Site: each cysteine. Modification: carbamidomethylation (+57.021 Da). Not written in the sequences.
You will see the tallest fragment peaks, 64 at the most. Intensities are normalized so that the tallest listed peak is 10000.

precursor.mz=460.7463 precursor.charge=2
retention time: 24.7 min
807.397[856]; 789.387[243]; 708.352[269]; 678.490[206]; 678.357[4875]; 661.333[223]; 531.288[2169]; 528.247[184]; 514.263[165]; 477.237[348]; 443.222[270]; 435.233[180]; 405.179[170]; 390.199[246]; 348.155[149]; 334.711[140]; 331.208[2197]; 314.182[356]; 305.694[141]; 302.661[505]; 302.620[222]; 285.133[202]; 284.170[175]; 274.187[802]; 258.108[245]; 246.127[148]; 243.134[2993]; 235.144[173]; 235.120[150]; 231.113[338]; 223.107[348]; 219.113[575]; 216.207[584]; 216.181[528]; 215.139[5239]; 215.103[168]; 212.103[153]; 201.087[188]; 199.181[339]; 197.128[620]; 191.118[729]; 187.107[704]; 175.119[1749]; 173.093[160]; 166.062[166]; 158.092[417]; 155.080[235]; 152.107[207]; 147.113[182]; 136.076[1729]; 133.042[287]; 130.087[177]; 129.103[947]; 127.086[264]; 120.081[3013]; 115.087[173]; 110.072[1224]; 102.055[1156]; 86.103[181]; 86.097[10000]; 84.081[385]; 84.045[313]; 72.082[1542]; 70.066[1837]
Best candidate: LEFAEGVR
Confidence in the match: 0.99
Elemental formula: C41H65N11O13 | Error: +1.9 ppm | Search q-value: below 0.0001 | Protein match: Aspartate--tRNA ligase, cytoplasmic (EmuJ_000777100, A0A068YAA8) | Organism: Echinococcus multilocularis | Neutral mass: 919.478 Da
Fragment ions: 72.082 [immonium V]; 84.045 [immonium E-H2O]; 86.097 [immonium L/I]; 102.055 [immonium E]; 120.081 [immonium F]; 158.092 [y1-NH3]; 173.093 [int. AE-CO]; 175.119 [y1]; 191.118 [int. FA-CO]; 201.087 [int. AE]; 215.139 [a2]; 219.113 [int. FA]; 243.134 [b2]; 258.108 [int. AEG]; 274.187 [y2]; 314.182 [y3-NH3]; 331.208 [y3]; 348.155 [int. EFA]; 390.199 [b3]; 405.179 [int. FAEG]; 514.263 [y5-NH3]; 531.288 [y5]; 661.333 [y6-NH3]; 678.357 [y6]; 789.387 [y7-H2O]; 807.397 [y7]

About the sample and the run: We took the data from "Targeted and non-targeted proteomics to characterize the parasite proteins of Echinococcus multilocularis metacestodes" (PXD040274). Species: Echinococcus multilocularis. Vesicle tissue lysed in 8 M urea, reduced, alkylated, short SDS-PAGE, lane cut into five slices, in-gel trypsin digestion; nanoLC C18 40-min gradient on Q Exactive, data-dependent top-10 label-free acquisition. The sample: material: metacestode vesicle tissue; method: nanoLC C18, Q Exactive, data-dependent label-free. Cleavage enzyme: trypsin. Dissociation method: HCD.